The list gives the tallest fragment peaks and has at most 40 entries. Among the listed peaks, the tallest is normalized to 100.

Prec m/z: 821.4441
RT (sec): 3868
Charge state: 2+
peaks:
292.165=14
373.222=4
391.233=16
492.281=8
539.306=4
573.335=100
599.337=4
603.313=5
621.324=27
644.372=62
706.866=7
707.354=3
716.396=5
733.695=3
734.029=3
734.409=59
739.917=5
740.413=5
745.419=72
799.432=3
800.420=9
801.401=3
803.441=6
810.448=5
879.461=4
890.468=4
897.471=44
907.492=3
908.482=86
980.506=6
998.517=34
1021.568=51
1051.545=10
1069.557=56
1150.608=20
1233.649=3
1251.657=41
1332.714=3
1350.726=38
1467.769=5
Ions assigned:
ion	m/z
y5	573.335
y6	644.372
y7	745.419
y8	908.482
y9	1021.568
y10	1150.608
y11	1251.657
y12	1350.726
y13²⁺	739.917
b2	292.165
b3	391.233
b4	492.281
b5	621.324
b6	734.409
b7	897.471
b8	998.517
b9	1069.557
b13	1467.769
y8-H2O	890.468
y11-H2O	1233.649
y12-H2O	1332.714
b3-H2O	373.222
b5-H2O	603.313
b6-H2O	716.396
b7-H2O	879.461
b8-H2O	980.506
b9-H2O	1051.545
y13²⁺+i	740.413
ID: YKVTQ[+0.9840]LYTAPTSIR (0.99)
Mods: deamidation on Q5
Elemental formula: C75H120N18O23
Error: -2.3 ppm
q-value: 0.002
Stretches of unproven order: P10-I13

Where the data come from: Proteins were digested with trypsin. Instrument and fragmentation method: LTQ Orbitrap Velos, CID.